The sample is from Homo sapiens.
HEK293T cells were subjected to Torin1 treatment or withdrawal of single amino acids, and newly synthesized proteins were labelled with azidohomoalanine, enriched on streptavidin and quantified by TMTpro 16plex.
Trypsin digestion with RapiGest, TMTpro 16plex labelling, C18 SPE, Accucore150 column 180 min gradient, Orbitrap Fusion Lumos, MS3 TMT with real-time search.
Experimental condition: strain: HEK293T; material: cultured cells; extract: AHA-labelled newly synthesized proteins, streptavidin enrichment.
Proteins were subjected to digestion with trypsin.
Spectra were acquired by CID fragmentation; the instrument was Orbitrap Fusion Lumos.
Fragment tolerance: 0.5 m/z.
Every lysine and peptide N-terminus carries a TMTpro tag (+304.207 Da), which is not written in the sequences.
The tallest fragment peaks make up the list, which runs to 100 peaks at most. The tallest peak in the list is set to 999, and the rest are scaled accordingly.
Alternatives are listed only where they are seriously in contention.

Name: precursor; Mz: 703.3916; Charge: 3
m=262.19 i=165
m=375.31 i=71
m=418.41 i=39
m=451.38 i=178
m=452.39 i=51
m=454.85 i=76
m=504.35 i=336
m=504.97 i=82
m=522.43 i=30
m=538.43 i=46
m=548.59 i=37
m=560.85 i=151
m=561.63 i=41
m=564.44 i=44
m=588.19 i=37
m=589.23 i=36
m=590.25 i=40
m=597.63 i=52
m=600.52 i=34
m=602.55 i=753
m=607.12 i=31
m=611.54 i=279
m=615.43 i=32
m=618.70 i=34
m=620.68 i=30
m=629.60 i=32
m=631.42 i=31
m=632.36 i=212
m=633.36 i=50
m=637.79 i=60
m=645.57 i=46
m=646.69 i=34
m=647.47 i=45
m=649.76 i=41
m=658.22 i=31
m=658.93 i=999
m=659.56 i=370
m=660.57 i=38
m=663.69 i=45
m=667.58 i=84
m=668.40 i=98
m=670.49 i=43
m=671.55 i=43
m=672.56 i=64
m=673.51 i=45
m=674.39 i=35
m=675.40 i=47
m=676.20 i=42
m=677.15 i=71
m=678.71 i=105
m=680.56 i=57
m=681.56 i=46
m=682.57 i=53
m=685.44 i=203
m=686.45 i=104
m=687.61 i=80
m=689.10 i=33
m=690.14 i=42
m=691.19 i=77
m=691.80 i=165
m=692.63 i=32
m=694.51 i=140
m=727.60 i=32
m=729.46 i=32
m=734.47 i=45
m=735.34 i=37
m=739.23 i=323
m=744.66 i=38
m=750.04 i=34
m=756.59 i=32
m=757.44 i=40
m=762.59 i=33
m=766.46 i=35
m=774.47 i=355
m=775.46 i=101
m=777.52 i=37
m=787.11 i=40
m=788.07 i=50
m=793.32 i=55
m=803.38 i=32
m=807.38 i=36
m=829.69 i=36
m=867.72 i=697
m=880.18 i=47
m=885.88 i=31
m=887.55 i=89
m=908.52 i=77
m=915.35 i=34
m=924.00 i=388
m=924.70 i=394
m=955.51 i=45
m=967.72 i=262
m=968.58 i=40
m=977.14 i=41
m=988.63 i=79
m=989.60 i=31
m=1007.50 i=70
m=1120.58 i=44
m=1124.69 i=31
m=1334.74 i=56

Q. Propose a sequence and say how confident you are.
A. M[Oxidation]DILDVLTLAAQELSR 99%

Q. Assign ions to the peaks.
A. 602.55 (b8-18(2+)), 867.72 (b13(2+)), 924.00 (b14(2+)), 774.47 (y7), 504.35 (y4), 739.23 (b11(2+)), 611.54 (b8(2+)), 967.72 (b15(2+)), 632.36 (y5), 685.44 (y6-18), 262.19 (y2), 560.85 (b7(2+)), 694.51 (b10-18(2+)), 686.45 (y6-18 M+1), 887.55 (y8), 988.63 (y9), 908.52 (b5), 375.31 (y3), 1007.50 (b6), 1334.74 (b9), 633.36 (y5 M+1), 1120.58 (b7), 757.44 (y7-17)

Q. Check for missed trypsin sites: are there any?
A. Zero missed sites.

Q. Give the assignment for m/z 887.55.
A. m/z 887.55 corresponds to y8, i.e. the last 8 residues (LAAQELSR), charge 1+.

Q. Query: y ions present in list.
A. y2, y3, y4, y5, y7, y8 and y9.

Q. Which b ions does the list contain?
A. b5, b6, b7, b8, b9, b11, b13, b14 and b15.